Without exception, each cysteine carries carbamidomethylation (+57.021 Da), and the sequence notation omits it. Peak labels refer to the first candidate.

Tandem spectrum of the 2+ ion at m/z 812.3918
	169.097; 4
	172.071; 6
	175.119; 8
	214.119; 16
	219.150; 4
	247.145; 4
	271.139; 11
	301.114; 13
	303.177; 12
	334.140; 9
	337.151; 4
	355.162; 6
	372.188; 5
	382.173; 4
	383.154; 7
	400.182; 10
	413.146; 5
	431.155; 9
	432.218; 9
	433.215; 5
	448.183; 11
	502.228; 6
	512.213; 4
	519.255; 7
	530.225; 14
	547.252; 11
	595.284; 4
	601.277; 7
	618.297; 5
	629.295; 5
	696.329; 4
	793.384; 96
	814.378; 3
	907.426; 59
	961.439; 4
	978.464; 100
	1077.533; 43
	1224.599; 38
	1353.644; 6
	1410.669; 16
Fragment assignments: 175.119 [y1], 303.177 [y2], 432.218 [y3], 595.284 [y4], 696.329 [y5], 793.384 [y6], 907.426 [y7], 978.464 [y8], 1077.533 [y9], 1224.599 [y10], 1353.644 [y11], 1410.669 [y12], 214.119 [b2], 271.139 [b3], 400.182 [b4], 547.252 [b5], 961.439 [y8-NH3], 382.173 [b4-H2O], 383.154 [b4-NH3], 530.225 [b5-NH3], 629.295 [b6-NH3], 814.378 [b8-NH3], 372.188 [a4], 519.255 [a5], 172.071 [internal NG], 219.150 [internal FV-CO], 247.145 [internal FV], 301.114 [internal NGE], 334.140 [internal GEF], 448.183 [internal NGEF]
Assignment: VNGEFVANPTYEQR (near certain)
Modified residues: none
Elemental formula: C71H106N20O24
Mass error: +0.1 ppm
Share of listed intensity explained: 91%
Protein match: Polyribonucleotide nucleotidyltransferase (pnp, O66593)
Protein's organism: Aquifex aeolicus
Order not fixed by the main ion series: V1-N2

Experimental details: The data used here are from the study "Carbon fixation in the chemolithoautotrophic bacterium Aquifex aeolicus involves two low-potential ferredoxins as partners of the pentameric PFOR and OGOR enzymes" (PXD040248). Sample species: Aquifex aeolicus. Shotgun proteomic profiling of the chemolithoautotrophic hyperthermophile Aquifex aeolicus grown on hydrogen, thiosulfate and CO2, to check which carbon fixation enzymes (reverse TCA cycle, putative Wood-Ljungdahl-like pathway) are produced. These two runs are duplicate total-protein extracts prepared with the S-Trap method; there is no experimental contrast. Cleavage enzyme: trypsin. Mass spectrometer Q Exactive, fragmentation HCD.